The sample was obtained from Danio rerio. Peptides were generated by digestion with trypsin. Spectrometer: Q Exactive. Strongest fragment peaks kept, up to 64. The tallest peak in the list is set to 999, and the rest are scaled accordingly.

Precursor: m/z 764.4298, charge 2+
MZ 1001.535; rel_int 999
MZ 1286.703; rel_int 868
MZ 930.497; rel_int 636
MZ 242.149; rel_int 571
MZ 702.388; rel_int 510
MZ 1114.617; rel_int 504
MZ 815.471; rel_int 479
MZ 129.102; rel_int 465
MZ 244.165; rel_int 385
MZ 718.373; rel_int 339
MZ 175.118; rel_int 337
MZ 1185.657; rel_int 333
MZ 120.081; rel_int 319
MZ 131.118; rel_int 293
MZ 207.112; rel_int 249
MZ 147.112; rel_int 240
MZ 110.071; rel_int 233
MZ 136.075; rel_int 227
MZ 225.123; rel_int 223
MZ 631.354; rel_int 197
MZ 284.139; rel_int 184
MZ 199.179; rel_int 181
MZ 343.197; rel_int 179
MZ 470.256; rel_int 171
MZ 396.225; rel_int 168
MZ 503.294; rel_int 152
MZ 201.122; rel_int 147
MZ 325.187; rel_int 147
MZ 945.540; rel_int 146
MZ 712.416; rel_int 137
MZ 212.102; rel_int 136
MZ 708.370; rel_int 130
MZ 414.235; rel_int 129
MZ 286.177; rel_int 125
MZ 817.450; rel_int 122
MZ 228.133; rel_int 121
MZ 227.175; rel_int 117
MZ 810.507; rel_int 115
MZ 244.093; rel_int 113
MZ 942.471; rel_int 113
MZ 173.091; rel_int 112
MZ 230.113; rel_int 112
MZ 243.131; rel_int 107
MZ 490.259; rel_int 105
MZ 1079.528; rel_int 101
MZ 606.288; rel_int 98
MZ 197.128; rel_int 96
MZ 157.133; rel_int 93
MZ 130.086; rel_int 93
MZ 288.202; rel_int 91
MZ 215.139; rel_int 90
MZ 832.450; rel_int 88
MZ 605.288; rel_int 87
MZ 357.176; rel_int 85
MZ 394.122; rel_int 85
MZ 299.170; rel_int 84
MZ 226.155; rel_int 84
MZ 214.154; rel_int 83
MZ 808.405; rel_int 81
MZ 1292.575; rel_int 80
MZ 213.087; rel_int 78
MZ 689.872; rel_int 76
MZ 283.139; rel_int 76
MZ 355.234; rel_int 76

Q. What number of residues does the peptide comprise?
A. Length: 14 residues.

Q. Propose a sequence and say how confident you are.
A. IQTALADIAQSQLR (almost certain)

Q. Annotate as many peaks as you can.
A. 173.091 [int TA] | 175.118 [y(1)+] | 212.102 [int QT-H2O] | 214.154 [a(2)+] | 225.123 [b(2)-NH3+] | 230.113 [int QT] | 242.149 [b(2)+] | 286.177 [int TAL] | 288.202 [y(2)+] | 325.187 [b(3)-H2O+] | 343.197 [b(3)+] | 396.225 [b(4)-H2O+] | 414.235 [b(4)+] | 503.294 [y(4)+] | 631.354 [y(5)+] | 702.388 [y(6)+] | 815.471 [y(7)+] | 930.497 [y(8)+] | 1001.535 [y(9)+] | 1114.617 [y(10)+] | 1185.657 [y(11)+] | 1286.703 [y(12)+]
Likely co-fragmented peptide: LLQDIKVPEFTPK (2+), giving 147.112 [y(1)+] | 227.175 [b(2)+] | 244.165 [y(2)+] | 355.234 [b(3)+] | 718.373 [y(6)+] | 810.507 [b(7)+] | 945.540 [y(8)+]